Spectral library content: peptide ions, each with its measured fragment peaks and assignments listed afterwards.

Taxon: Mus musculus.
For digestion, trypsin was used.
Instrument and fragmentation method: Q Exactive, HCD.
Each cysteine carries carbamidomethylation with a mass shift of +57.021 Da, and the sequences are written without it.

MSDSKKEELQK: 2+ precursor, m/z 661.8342
104.053	581	immonium M
129.103	999	y1-H2O
130.087	342	y1-NH3
146.064	123	?
147.113	731	y1
191.085	316	a2
216.135	169	internal-SK
217.081	68	?
219.080	279	b2
239.150	62	?
240.134	111	?
242.150	77	internal-LQ
257.161	182	y2-H2O
258.145	369	y2-NH3
275.172	264	y2
316.097	104	b3-H2O
317.219	180	?
334.107	199	b3
388.256	247	y3
403.147	216	?
421.139	213	b4
446.261	391	?
488.236	166	?
495.286	555	y8²⁺
511.786	525	?
516.226	91	?
517.301	161	y4
531.225	66	b5-H2O
533.265	129	?
549.237	110	b5
552.799	449	y9²⁺
566.272	65	?
579.776	87	b10-H2O²⁺
580.271	108	b10-NH3²⁺
587.310	109	y10-H2O²⁺
587.807	117	y10-NH3²⁺
588.782	254	b10²⁺
596.315	688	y10²⁺
597.788	263	?
643.828	75	?
644.320	253	?
646.343	296	y5
652.831	858	precursor-H2O²⁺
653.328	881	precursor-NH3²⁺
677.331	95	b6
747.414	96	?
774.436	494	y6
788.362	70	b7-H2O
806.370	120	b7
843.462	67	?
902.532	190	y7
917.424	76	?
935.414	206	b8
958.493	72	?
989.563	186	y8
1028.481	69	?
1045.519	101	?
1046.471	73	?
1048.499	287	b9
1104.591	187	y9
1159.541	63	b10-NH3
1176.561	249	b10
1191.626	185	y10
1194.565	71	?
Certainty: firm, 99%

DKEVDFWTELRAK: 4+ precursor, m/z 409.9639
120.073	33	?
120.081	999	immonium F
129.102	228	y1-H2O
130.066	352	?
130.086	53	y1-NH3
132.081	185	?
140.071	47	?
147.112	44	y1
158.060	100	?
159.092	716	immonium W
166.966	25	?
168.066	24	?
170.060	92	?
175.087	108	?
183.113	23	?
185.092	34	?
187.087	35	b3²⁺
203.103	168	internal-TE-CO
209.093	39	?
221.092	23	?
222.626	24	?
226.118	110	b2-H2O
228.617	93	?
231.098	104	internal-TE
235.107	39	?
244.130	112	b2
244.170	27	y4²⁺
245.094	37	?
253.098	26	?
286.139	25	?
296.164	105	?
306.160	25	?
308.693	31	y5²⁺
321.912	43	?
332.690	27	?
339.924	28	?
350.212	45	y6-H2O²⁺
355.163	44	b3-H2O
359.216	444	y6²⁺
366.919	149	?
367.914	44	?
373.172	131	b3
394.181	24	?
429.747	35	?
437.710	31	?
443.743	188	y7-NH3²⁺
452.258	187	y7²⁺
472.242	110	b4
487.336	363	y4
488.200	33	?
499.332	24	?
525.788	42	y8²⁺
583.302	42	y9²⁺
587.270	242	b5
616.383	254	y5
617.378	39	?
625.739	24	?
717.428	306	y6
729.423	36	?
744.664	23	?
756.424	23	?
903.503	30	y7
904.505	42	?
1104.445	25	?
Certainty: firm, 99%